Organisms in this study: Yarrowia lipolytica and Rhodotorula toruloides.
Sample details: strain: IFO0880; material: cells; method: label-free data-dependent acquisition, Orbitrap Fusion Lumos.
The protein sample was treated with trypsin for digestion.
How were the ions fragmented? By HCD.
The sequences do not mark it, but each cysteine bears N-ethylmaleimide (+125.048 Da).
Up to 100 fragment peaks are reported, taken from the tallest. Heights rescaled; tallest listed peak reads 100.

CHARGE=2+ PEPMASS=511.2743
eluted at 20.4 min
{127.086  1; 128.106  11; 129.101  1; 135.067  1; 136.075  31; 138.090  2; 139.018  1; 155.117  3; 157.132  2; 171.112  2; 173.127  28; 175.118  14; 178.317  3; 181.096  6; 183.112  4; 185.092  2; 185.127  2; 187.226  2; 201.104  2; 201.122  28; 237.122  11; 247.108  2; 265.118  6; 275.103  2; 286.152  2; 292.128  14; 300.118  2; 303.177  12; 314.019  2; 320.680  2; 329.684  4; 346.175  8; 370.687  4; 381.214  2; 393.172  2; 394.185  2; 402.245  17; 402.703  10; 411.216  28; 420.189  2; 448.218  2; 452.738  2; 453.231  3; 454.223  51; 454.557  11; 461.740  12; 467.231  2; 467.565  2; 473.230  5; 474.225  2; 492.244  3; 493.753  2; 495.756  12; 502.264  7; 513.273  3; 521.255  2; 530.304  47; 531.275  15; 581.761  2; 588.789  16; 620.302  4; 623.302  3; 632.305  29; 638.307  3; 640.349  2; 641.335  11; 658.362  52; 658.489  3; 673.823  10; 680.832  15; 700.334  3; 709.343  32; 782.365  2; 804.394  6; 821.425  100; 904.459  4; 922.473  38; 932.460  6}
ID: VTYQQVQR (confidence 99%)
PTMs: none
Monoisotopic mass: 1020.5352 Da
Error: -1.2 ppm
Matched intensity: 64%
Bond coverage: 7 of 7
Matched peaks: 136.075 Imm-Y, 173.127 a2, 175.118 y1, 183.112 b2-H2O, 201.122 b2, 237.122 internal TY-CO, 247.108 internal TY-H2O, 265.118 internal TY, 286.152 y2-NH3, 292.128 internal YQ, 303.177 y2, 329.684 y5++, 346.175 b3-H2O, 402.245 y3, 402.703 y6-NH3++, 411.216 y6++, 420.189 internal YQQ, 452.738 y7-H2O++, 461.740 y7++, 492.244 b4, 502.264 parent-H2O++, 513.273 y4-NH3, 530.304 y4, 620.302 b5, 641.335 y5-NH3, 658.362 y5, 804.394 y6-NH3, 821.425 y6, 904.459 y7-H2O, 922.473 y7